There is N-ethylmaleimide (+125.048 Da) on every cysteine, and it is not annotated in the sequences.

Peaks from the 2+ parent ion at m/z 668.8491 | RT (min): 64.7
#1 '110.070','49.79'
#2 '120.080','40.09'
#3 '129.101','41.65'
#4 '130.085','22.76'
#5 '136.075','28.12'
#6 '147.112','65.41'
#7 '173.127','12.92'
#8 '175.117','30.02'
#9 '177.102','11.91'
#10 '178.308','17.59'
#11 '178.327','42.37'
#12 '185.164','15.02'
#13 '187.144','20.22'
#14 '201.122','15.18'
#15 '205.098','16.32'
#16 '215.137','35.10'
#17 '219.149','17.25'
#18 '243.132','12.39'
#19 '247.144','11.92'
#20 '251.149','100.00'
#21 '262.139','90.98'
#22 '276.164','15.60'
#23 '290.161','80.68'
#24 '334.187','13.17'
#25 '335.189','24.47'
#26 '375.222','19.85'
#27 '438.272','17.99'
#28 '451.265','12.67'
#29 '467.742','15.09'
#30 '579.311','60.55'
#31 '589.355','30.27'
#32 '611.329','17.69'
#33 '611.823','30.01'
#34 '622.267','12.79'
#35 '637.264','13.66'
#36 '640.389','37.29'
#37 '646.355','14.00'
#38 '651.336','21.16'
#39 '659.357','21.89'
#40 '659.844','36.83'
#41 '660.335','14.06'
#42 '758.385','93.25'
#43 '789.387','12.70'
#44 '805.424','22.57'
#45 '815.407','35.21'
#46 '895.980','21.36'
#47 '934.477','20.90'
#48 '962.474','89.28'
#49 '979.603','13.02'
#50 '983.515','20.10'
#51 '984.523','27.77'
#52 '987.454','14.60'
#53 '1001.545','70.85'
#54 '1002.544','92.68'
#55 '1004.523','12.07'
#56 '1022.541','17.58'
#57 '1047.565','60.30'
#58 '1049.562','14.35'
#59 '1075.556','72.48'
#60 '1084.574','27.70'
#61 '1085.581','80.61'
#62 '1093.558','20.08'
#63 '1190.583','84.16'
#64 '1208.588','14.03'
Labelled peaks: y1 +K 147.112, y2 +D 262.139, y3 +I 375.222, y5 +GF 579.311, y5++ 290.161, b6 758.385, b7 +G 815.407, b8 +F 962.474, b9 +I 1075.556, b10 +D 1190.583, y1-H2O 129.101, y1-NH3 130.085, a8 934.477, a9 1047.565, p-H2O++ 659.844, p-NH3++ 660.335, immonium F 120.080
Interpretation: MRELLDGFIDK - 0.99
Mods: none; Molecular formula: C59H97N15O18S; Share of listed intensity explained: 43%; Bonds covered: 5 of 10; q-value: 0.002; Precursor neutral mass: 1335.684 Da; Order not shown by the fragments: M1-D6

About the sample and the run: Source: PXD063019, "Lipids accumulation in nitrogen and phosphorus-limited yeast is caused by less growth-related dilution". Species in the dataset: Yarrowia lipolytica and Rhodotorula toruloides. Sample conditions: strain: IFO0880; material: cells; method: label-free data-dependent acquisition, Orbitrap Fusion Lumos. Proteolysis was carried out with trypsin. Fragmentation technique: HCD.